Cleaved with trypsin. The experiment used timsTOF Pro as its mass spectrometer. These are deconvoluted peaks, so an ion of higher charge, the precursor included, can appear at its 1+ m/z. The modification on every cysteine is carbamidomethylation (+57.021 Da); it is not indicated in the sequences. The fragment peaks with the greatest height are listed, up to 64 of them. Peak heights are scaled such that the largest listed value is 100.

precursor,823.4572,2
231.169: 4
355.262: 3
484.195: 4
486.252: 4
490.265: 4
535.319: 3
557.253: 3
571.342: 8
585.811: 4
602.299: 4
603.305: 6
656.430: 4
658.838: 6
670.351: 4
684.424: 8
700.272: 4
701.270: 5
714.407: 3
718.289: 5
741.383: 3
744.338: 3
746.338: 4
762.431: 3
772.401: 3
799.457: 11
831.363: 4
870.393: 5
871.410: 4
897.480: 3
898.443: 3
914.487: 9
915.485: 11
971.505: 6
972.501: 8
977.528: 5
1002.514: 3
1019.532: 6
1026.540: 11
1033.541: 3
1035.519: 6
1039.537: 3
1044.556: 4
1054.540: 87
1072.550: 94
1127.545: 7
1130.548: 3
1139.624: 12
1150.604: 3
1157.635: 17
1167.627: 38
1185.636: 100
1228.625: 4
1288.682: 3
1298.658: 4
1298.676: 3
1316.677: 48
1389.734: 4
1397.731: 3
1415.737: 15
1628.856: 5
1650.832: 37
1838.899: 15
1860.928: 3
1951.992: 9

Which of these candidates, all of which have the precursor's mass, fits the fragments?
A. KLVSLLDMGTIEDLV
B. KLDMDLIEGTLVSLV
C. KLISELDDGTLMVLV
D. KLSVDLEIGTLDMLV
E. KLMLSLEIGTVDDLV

The peptide is KLISELDDGTLMVLV (C).

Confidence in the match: very high, 99%
Peak assignments:
y2 231.169
b9++ 486.252
b5 571.342
a6 656.430
b12++ 658.838
b6 684.424
b7 799.457
b8 914.487
b9 971.505
a10 1044.556
b10-H2O 1054.540
b10 1072.550
a11 1157.635
b11-H2O 1167.627
b11 1185.636
a12 1288.682
b12-H2O 1298.658
b12 1316.677
b13-H2O 1397.731
b13 1415.737